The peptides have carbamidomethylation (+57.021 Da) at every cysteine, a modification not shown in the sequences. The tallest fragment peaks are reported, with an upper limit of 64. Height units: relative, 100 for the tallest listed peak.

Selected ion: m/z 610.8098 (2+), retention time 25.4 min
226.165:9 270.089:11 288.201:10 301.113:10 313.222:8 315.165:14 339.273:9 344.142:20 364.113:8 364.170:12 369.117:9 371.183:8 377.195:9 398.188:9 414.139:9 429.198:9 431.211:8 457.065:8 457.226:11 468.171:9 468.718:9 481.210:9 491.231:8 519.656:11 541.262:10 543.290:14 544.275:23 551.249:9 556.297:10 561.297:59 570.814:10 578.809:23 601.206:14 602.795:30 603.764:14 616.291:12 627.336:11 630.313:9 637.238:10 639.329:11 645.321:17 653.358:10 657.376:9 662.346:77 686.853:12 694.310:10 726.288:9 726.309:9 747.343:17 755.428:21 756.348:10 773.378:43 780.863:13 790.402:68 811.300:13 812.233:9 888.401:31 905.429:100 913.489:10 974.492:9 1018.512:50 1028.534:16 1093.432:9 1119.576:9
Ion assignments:
y2 288.201
b4 431.211
b5-H2O 541.262
y5-H2O 543.290
y5-NH3 544.275
y5 561.297
y6-NH3 645.321
y6 662.346
b7 747.343
y7-NH3 773.378
y7 790.402
y8-NH3 888.401
y8 905.429
y9 1018.512
y10 1119.576
Possible identities: {"TTLDQTSGELR": 0.99}
Modifications: none | Elemental formula: C49H85N15O21 | Calculated mass: 1219.6044 Da | Precursor error: +0.5 ppm | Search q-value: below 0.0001 | Measured neutral mass: 1219.605 Da

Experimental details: Digestion of the proteins employed trypsin. Instrument = timsTOF Pro.